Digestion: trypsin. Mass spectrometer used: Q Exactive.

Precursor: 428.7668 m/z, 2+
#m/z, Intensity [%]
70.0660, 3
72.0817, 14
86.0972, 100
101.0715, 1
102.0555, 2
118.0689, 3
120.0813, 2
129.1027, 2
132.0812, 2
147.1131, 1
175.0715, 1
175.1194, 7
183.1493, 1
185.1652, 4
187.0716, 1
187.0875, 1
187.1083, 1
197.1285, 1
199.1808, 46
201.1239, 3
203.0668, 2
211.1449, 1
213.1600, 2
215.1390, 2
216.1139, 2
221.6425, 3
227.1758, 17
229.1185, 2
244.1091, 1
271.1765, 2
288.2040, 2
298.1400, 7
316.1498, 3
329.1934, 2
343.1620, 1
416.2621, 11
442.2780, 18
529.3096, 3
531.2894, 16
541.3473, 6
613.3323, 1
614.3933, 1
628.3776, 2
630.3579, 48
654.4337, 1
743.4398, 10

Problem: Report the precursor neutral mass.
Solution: It comes to 855.519 Da, via (m/z − 1.00728) × 2.

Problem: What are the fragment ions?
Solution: 175.1194 [y1], 288.2040 [y2], 416.2621 [y3], 531.2894 [y4], 630.3579 [y5], 743.4398 [y6], 227.1758 [b2], 271.1765 [y2-NH3], 613.3323 [y5-NH3], 199.1808 [a2], 185.1652 [int. LV-CO], 213.1600 [int. LV], 343.1620 [int. VDQ], 72.0817 [imm. V], 86.0972 [imm. L/I], 101.0715 [imm. Q]

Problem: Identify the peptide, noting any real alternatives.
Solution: LLVDQIR (confident)
Looks chimeric with: IDVSLPGR [z=2] - 229.1185 [b2], 329.1934 [y3], 442.2780 [y4], 529.3096 [y5], 628.3776 [y6]